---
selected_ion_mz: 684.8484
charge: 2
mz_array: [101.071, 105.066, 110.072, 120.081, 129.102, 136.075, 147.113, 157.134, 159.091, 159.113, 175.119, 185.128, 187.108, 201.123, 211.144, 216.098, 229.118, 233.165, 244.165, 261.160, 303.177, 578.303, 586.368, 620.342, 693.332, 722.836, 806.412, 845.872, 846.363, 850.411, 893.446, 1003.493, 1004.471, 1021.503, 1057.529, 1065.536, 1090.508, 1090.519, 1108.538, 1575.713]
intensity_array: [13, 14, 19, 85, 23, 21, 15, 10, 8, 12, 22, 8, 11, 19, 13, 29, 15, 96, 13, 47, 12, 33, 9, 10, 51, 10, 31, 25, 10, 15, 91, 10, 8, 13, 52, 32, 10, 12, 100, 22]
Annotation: 175.119 y1 | 303.177 y2 | 578.303 y4 | 693.332 y5 | 806.412 y6 | 893.446 y7 | 1021.503 y8 | 1108.538 y9 | 261.160 b2 | 1003.493 y8-H2O | 1004.471 y8-NH3 | 1090.519 y9-H2O | 233.165 a2 | 201.123 LS internal | 216.098 SQ internal | 229.118 ID internal | 101.071 imm Q | 120.081 imm F
Candidate: FLSQSIDQFQR
Probability: 0.99
Modifications: none; Theoretical neutral mass: 1367.6834 Da; Error: -0.8 ppm; Bond coverage: 8 of 10; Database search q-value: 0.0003

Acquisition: The sample was sourced from Nematostella vectensis. Protease used: trypsin. Instrument of acquisition: Q Exactive. These are deconvoluted peaks, so an ion of higher charge, the precursor included, can appear at its 1+ m/z.